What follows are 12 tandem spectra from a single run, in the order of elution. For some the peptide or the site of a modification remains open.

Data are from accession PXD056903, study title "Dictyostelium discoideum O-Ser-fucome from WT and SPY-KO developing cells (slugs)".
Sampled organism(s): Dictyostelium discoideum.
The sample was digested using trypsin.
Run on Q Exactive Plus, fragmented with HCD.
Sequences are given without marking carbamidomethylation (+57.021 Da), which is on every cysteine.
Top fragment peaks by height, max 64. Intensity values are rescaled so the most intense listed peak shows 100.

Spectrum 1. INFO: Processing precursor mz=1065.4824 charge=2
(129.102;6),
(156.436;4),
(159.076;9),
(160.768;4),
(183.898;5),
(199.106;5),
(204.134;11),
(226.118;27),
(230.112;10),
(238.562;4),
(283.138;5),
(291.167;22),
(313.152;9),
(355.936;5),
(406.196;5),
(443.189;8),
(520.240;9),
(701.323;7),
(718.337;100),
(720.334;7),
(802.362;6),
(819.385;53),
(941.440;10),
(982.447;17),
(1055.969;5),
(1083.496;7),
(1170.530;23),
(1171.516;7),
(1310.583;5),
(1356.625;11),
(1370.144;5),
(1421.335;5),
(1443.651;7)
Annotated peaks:
ion	m/z
y7	718.337
y8	819.385
int(PQ)	226.118
y11	1170.530
y3	291.167
y9	982.447
y2	204.134
y13	1356.625
b3	230.112
b11-H2O	941.440
b2	159.076
int(PQS)	313.152
y5	520.240
b6-H2O	443.189
y10	1083.496
y14	1443.651
y8-NH3	802.362
y1-H2O	129.102
y4	406.196
b14	1310.583
precursor-H2O(2+)	1055.969
int(TP)	199.106
int(GPQ)	283.138
Assignment: TGASSGPQSSVSTYTPTNDSGK selected as M+1 - 98%
Mods: none
Formula: C86H137N25O38
Explained intensity: 87%
Bonds covered: 13 of 21
From protein: Uncharacterized protein (DDB_G0268264, Q55GV2)
Species: Dictyostelium discoideum
Stretches of unproven order: T1-G2, S4-Q8, S10-V11, P16-T17, G21-K22

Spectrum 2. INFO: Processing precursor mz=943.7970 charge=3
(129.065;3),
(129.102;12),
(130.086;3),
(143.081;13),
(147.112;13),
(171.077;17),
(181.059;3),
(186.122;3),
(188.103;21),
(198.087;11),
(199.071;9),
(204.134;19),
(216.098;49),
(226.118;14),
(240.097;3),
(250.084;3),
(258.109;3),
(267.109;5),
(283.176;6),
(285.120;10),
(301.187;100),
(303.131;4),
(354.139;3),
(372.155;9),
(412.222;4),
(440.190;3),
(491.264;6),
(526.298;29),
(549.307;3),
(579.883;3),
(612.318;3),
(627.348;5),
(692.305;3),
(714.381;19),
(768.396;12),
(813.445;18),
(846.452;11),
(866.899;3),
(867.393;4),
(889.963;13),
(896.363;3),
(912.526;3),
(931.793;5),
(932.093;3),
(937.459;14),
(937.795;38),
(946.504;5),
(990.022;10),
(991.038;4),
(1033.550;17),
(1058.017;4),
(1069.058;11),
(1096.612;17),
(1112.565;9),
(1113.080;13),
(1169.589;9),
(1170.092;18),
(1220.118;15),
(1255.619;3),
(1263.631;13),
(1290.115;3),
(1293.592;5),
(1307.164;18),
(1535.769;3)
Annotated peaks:
ion	m/z
y3	301.187
b2	216.098
precursor-NH3(3+)	937.795
y5	526.298
a2	188.103
y2	204.134
y7	714.381
y23(2+) iso1	1170.092
y8	813.445
y26(2+)	1307.164
y20(2+)	1033.550
y11	1096.612
y24(2+)	1220.118
int(PQ)	226.118
precursor-H2O(3+)	937.459
y1	147.112
y17(2+)	889.963
y25(2+)	1263.631
y1-H2O	129.102
y15(2+)	768.396
y21(2+)	1069.058
y16(2+)	846.452
b2-H2O	198.087
y19(2+)	990.022
b3-H2O	285.120
y23(2+)	1169.589
b2-NH3	199.071
b4-H2O	372.155
y22(2+)	1112.565
y3-H2O	283.176
y10-H2O(2+)	491.264
b13	1293.592
y6	627.348
y18(2+)	946.504
y4-NH3	412.222
b21(2+)	1058.017
b3	303.131
y9	912.526
y15	1535.769
b25-H2O(2+)	1255.619
y1-NH3	130.086
b17(2+)	866.899
int(PNNN)	440.190
y2-H2O	186.122
Assignment: NTSSTNSASSLSRPNNNPSVVSTPQPGK selected as M+1 - 99%
Mods: none
Formula: C114H190N38O46
Explained intensity: 86%
Bonds covered: 21 of 27
From protein: Paxillin-B (paxB, Q8MML5)
Species: Dictyostelium discoideum
Stretches of unproven order: N1-T2, P14-N17, P18-S19, P24-Q25

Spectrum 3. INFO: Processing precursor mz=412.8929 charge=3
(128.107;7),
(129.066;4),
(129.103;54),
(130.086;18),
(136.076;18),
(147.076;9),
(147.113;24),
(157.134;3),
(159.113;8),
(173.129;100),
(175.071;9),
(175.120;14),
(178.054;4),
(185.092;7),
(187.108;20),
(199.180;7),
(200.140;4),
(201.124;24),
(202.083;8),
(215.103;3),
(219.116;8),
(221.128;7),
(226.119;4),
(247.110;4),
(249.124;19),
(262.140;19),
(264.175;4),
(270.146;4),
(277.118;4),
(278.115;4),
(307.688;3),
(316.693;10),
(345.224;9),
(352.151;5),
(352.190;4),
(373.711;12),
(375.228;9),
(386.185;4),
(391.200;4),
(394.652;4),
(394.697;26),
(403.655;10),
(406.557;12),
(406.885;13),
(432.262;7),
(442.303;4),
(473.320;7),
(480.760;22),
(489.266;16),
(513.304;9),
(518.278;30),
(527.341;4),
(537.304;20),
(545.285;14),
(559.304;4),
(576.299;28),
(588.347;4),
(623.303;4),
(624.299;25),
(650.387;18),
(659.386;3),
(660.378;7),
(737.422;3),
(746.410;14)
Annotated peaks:
ion	m/z
a2	173.129
y1-H2O	129.103
y9(2+)	518.278
y5	576.299
y1	147.113
b2	201.124
y2	262.140
y1-NH3	130.086
y4	489.266
b10(2+)	545.285
precursor-NH3(3+)	406.885
precursor-H2O(3+)	406.557
b5	513.304
y3	375.228
int(SN)	202.083
b6	660.378
int(PS)	185.092
Assignment: SIKPSFSNIDK selected as M+1 - 99%
Mods: none
Formula: C55H90N14O18
Explained intensity: 50%
Bonds covered: 7 of 10
From protein: Uncharacterized protein (DDB_G0279039, Q54XC9)
Species: Dictyostelium discoideum
Stretches of unproven order: S1-I2, K3-S5

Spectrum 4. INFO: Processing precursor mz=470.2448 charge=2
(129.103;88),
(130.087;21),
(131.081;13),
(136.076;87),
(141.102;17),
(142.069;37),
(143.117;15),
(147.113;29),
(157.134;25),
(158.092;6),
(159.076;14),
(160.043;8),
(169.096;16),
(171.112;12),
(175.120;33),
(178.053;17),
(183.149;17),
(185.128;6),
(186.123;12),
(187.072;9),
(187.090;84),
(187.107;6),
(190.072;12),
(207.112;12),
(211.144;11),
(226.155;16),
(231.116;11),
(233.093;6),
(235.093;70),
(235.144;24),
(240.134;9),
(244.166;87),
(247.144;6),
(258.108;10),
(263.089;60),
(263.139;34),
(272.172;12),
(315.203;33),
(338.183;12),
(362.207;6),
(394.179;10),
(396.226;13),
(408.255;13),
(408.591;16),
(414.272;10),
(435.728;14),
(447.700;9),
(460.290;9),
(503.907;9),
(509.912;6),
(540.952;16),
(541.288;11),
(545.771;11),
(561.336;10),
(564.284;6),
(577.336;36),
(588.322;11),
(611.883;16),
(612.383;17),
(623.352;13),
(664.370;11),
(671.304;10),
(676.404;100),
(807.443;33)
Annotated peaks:
ion	m/z
y6	676.404
y1-H2O	129.103
imm(Y)	136.076
y2	244.166
a2	235.093
b2	263.089
y5	577.336
int(VY)	263.139
y7	807.443
y3	315.203
y1	147.113
int(VY-CO)	235.144
y1-NH3	130.087
int(AP-CO)	141.102
int(AP)	169.096
y2-H2O	226.155
int(VA-CO)	143.117
int(VA)	171.112
int(MV)	231.116
int(MVY)	394.179
y4	414.272
int(VYV)	362.207
Assignment: MMVYVAPK selected as M+1 - 99%
Mods: none
Formula: C43H71N9O10S2
Explained intensity: 58%
Bonds covered: 7 of 7
From protein: Glutathione S-transferase domain-containing protein (efa1G, B0G141)
Species: Dictyostelium discoideum
Stretches of unproven order: none

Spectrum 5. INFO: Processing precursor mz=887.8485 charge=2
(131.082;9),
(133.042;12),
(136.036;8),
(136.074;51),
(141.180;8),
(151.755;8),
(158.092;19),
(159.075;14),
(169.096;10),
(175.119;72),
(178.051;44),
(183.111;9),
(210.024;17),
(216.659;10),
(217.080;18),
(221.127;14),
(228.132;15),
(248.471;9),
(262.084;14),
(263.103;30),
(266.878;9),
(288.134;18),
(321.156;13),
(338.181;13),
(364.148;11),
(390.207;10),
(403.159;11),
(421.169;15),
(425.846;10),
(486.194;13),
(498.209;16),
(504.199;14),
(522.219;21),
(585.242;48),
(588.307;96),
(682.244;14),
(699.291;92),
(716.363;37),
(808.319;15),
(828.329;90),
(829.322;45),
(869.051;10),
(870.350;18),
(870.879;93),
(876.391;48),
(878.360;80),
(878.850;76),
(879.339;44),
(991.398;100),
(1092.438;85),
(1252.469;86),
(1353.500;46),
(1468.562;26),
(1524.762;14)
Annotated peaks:
ion	m/z
y7	991.398
y5	699.291
y6	828.329
y9	1252.469
y8	1092.438
y1	175.119
imm(Y)	136.074
y4	585.242
y10	1353.500
int(FD)	263.103
y11	1468.562
b5	522.219
y1-NH3	158.092
int(DT)	217.080
b3-H2O	288.134
y3	498.209
y12(2+)	808.319
b4	421.169
b2	159.075
b6	682.244
b5-H2O	504.199
int(TC)	262.084
y2	338.181
y2-NH3	321.156
imm(C(cam))	133.042
int(TFD)	364.148
b4-H2O	403.159
a2	131.082
Assignment: GTFDTCTYENSCYR selected as M+1 - 99%
Mods: only the fixed ones
Formula: C73H104N20O28S2
Explained intensity: 56%
Bonds covered: 12 of 13
From protein: Spore coat protein SP87 (pspD, P54643)
Species: Dictyostelium discoideum
Stretches of unproven order: G1-T2

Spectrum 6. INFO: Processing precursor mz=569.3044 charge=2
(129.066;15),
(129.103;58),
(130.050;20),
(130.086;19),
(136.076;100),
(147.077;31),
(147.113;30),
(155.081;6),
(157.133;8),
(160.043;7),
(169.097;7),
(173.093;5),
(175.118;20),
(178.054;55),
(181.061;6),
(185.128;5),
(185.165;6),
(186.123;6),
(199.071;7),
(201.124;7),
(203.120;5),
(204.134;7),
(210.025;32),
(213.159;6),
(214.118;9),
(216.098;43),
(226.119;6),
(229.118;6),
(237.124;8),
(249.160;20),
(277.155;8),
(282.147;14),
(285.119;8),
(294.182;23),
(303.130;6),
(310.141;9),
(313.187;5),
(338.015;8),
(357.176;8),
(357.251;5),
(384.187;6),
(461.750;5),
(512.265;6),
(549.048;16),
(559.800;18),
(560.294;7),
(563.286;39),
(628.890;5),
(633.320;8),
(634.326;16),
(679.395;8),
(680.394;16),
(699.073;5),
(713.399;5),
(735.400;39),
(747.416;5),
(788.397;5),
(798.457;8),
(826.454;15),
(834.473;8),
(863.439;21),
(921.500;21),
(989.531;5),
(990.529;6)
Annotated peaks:
ion	m/z
y1-H2O	129.103
b2	216.098
y7	735.400
y1	147.113
y2	294.182
y9	921.500
y1-NH3	130.086
precursor-H2O(2+)	559.800
int(VGG)	214.118
b3-H2O	285.119
y8	834.473
y2-NH3	277.155
b2-NH3	199.071
precursor-NH3(2+)	560.294
b3	303.130
b4-H2O	384.187
int(VGGV)	313.187
Assignment: TNSVGGVVEFK selected as M+1 - 99%
Mods: none
Formula: C50H81N13O17
Explained intensity: 33%
Bonds covered: 5 of 10
From protein: Glycoprotein gp100 (gppA, Q06885)
Species: Dictyostelium discoideum
Stretches of unproven order: T1-N2, G5-E9

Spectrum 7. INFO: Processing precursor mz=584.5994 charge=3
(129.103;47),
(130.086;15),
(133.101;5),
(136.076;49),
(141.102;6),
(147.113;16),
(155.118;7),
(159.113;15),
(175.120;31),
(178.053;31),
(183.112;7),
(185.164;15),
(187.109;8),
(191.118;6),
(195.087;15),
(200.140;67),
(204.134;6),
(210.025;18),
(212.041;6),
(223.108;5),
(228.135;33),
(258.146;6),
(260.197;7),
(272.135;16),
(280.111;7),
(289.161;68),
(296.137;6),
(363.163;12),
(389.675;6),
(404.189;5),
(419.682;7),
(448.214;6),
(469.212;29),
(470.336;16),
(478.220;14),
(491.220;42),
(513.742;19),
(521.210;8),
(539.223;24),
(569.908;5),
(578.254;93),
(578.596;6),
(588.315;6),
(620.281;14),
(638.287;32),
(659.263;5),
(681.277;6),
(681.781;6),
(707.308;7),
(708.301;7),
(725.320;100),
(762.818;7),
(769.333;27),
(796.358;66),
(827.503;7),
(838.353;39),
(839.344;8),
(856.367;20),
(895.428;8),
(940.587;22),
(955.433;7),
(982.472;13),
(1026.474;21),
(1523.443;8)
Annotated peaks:
ion	m/z
y6	725.320
y5	578.254
y2	289.161
y7	796.358
y4	491.220
b8-H2O	838.353
b6	638.287
y1	175.120
b9-H2O(2+)	469.212
b7	769.333
b5	539.223
b10	1026.474
b8	856.367
b10(2+)	513.742
y2-NH3	272.135
int(SV-CO)	159.113
b2	195.087
b6-H2O	620.281
b9(2+)	478.220
y9	982.472
y6(2+)	363.163
b8-NH3	839.344
b5-H2O	521.210
y8	895.428
int(SV)	187.109
y6-H2O	707.308
y6-NH3	708.301
b8-H2O(2+)	419.682
b9	955.433
y7-H2O(2+)	389.675
b3	296.137
precursor-NH3(3+)	578.596
int(SVA)	258.146
y8(2+)	448.214
y3	404.189
Assignment: GHTQDVMSVAFSSDNR selected as M+1 - 99%
Mods: none
Formula: C71H111N23O27S
Explained intensity: 65%
Bonds covered: 13 of 15
From protein: Small ribosomal subunit protein RACK1 (gpbB, P46800)
Species: Dictyostelium discoideum
Stretches of unproven order: G1-H2, Q4-D5

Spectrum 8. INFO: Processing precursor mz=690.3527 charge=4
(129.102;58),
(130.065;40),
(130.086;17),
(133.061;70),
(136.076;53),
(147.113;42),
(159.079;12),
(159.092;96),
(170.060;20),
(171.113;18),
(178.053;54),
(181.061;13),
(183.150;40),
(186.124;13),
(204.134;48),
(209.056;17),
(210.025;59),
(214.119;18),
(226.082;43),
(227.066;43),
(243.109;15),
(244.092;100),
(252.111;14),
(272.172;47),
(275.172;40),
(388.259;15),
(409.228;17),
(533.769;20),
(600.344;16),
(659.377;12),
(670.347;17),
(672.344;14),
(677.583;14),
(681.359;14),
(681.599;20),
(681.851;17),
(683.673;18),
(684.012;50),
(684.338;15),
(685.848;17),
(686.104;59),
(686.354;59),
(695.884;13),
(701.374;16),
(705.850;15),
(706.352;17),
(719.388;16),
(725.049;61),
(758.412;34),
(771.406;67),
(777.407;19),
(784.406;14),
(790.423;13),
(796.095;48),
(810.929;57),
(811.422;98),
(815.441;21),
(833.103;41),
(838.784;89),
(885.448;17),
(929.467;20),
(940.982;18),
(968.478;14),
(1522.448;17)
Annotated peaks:
ion	m/z
b2	244.092
y23(3+)	838.784
y20(3+)	725.049
precursor-NH3(4+) iso2	686.354
precursor-NH3(4+) iso1	686.104
y1-H2O	129.102
imm(Y)	136.076
y22(3+)	796.095
y2	204.134
b2-H2O	226.082
b2-NH3	227.066
y1	147.113
y3	275.172
y8	815.441
y9	929.467
y10(2+)	533.769
y1-NH3	130.086
precursor-NH3(4+)	685.848
y19(3+)	701.374
y6	600.344
y4	388.259
y2-H2O	186.124
Assignment: DQQNVALGEHLYPLIHNSQPDLAGK selected as M+1 - 75% / DQQN(deam)VALGEHLYPLIHNSQPDLAGK - 20%
From protein: Polyadenylate-binding protein 1-A (pabpc1A, Q54BM2)
Species: Dictyostelium discoideum

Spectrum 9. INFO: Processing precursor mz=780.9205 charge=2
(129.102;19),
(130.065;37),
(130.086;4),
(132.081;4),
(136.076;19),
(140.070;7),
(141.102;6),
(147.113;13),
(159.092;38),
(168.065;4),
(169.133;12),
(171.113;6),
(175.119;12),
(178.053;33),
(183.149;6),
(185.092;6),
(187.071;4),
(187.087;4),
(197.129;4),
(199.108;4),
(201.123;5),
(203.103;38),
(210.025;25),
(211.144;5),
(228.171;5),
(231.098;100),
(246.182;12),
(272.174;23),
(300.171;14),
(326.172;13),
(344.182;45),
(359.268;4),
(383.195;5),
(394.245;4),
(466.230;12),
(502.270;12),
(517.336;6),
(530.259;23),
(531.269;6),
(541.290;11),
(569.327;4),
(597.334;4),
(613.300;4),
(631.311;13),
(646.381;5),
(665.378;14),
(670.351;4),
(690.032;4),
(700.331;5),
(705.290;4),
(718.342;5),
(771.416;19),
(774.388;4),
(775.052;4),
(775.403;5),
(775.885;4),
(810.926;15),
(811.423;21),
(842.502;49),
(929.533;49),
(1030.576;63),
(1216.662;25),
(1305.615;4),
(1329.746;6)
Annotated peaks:
ion	m/z
b2	231.098
y10	1030.576
y8	842.502
y9	929.533
b3	344.182
imm(W)	159.092
a2	203.103
y11	1216.662
b4	530.259
y1-H2O	129.102
precursor-H2O(2+)	771.416
int(LW)	300.171
y12(2+)	665.378
b5	631.311
y1	147.113
b3-H2O	326.172
int(PV-CO)	169.133
y2	246.182
a4	502.270
y5	517.336
int(SP)	185.092
y12	1329.746
y6	646.381
b6-H2O	700.331
y2-H2O	228.171
int(PVEG)	383.195
b6	718.342
y1-NH3	130.086
b5-H2O	613.300
int(EG)	187.071
int(PV)	197.129
y3	359.268
Assignment: TELWTSPVEGTIVK selected as M+1 - 99%
Mods: none
Formula: C71H114N16O23
Explained intensity: 67%
Bonds covered: 10 of 13
From protein: Lamin-like protein (lmnB, Q54HI5)
Species: Dictyostelium discoideum
Stretches of unproven order: T1-E2, P7-V8, G10-T11

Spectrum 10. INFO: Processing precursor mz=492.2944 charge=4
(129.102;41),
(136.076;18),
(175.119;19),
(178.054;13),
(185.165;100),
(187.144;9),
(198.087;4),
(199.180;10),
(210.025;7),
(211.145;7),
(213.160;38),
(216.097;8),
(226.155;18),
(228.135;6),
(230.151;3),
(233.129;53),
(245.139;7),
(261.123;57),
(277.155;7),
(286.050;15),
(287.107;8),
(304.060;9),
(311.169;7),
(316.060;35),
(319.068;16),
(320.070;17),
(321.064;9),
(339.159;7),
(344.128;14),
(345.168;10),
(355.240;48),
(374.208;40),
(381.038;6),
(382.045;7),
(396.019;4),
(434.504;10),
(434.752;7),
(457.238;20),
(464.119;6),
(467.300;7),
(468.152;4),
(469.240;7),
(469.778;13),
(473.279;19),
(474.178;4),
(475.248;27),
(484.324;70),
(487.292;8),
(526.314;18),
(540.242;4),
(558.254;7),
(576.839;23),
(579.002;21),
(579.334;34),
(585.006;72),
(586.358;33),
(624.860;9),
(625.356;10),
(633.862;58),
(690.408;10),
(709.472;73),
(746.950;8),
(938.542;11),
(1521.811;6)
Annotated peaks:
ion	m/z
a2	185.165
y6	709.472
y15(3+)	585.006
y4	484.324
y11(2+)	633.862
int(PY)	261.123
int(PY-CO)	233.129
y6(2+)	355.240
int(IPY)	374.208
b2	213.160
b5	586.358
y10(2+)	576.839
y1	175.119
b4	473.279
int(PK)	226.155
y9(2+)	526.314
imm(Y)	136.076
y8(2+)	469.778
y8	938.542
y11-H2O(2+) iso1	625.356
y12(2+)	690.408
y11-H2O(2+)	624.860
int(IPYL)	487.292
y13(2+)	746.950
int(NT)	216.097
int(YL)	277.155
y4-NH3	467.300
int(IP)	211.145
int(IN)	228.135
int(NT-H2O)	198.087
Assignment: VIPYLINTLNDPKPLVR selected as M+1 - 99%
Mods: none
Formula: C92H153N23O24
Explained intensity: 68%
Bonds covered: 10 of 16
From protein: Transportin (tnpo, Q55CQ7)
Species: Dictyostelium discoideum
Stretches of unproven order: V1-I2, P3-Y4, N10-D11, P12-K13, P14-V16

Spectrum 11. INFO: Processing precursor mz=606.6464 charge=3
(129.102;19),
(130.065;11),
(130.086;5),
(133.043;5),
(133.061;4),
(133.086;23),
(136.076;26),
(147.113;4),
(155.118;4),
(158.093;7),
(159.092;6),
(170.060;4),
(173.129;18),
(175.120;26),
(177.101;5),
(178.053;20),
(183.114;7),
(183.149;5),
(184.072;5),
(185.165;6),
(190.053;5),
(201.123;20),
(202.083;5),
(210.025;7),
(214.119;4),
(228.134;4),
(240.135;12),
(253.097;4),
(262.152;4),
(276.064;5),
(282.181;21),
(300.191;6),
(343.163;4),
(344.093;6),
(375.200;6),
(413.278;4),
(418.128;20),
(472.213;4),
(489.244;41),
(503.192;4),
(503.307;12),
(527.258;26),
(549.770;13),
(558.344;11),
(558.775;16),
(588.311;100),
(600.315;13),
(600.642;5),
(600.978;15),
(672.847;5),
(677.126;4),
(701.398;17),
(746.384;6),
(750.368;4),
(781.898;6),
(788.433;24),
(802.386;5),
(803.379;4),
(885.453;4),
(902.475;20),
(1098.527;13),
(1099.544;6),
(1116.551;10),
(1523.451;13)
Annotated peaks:
ion	m/z
y5	588.311
y4	489.244
y1	175.120
y7	788.433
b3-H2O	282.181
y8	902.475
b2	201.123
a2	173.129
y6	701.398
precursor-NH3(3+) iso1	600.978
precursor-H2O(3+)	600.315
b10-H2O	1098.527
b10	1116.551
y1-NH3	158.093
b2-H2O	183.114
b3	300.191
y3	375.200
int(NS-H2O)	184.072
precursor-NH3(3+)	600.642
int(NS)	202.083
imm(C(cam))	133.043
int(DC)	276.064
b7	802.386
b4	413.278
y8-NH3	885.453
y4-NH3	472.213
int(LNDC)	503.192
y13-H2O(2+)	750.368
int(LN)	228.134
int(VN)	214.119
int(LND)	343.163
Assignment: ISVLNDCLNSIVNAER selected as M+1 - 99%
Mods: only the fixed ones
Formula: C75H129N23O27S
Explained intensity: 57%
Bonds covered: 11 of 15
From protein: Small ribosomal subunit protein uS8 (rps15a, P46793)
Species: Dictyostelium discoideum
Stretches of unproven order: I1-S2, N5-C7, A14-E15

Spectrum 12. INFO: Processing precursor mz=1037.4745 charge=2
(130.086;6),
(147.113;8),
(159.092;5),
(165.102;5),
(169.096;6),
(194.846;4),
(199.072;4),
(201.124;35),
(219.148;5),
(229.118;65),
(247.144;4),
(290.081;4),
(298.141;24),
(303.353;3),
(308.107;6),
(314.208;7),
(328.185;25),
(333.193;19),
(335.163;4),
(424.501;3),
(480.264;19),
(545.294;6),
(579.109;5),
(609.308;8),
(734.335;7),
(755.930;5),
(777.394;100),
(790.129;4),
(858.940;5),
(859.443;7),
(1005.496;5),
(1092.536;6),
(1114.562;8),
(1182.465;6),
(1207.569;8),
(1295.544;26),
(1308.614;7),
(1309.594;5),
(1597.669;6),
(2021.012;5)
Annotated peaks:
ion	m/z
y6	777.394
b2	229.118
a2	201.124
b11	1295.544
b3	328.185
int(PAE)	298.141
y3	480.264
y2	333.193
y10	1207.569
y1	147.113
y4	609.308
y11	1308.614
b10	1182.465
int(FC)	308.107
y13	1597.669
y9	1092.536
int(PA)	169.096
y1-NH3	130.086
imm(W)	159.092
y8	1005.496
int(VF-CO)	219.148
int(CE)	290.081
int(VF)	247.144
Assignment: VEVFCETDSDIPAEFWK selected as M+2 - 99%
Mods: only the fixed ones
Formula: C94H134N20O31S
Explained intensity: 82%
Bonds covered: 13 of 16
From protein: Severin (sevA, P10733)
Species: Dictyostelium discoideum
Stretches of unproven order: V1-E2, C5-E6, P12-A13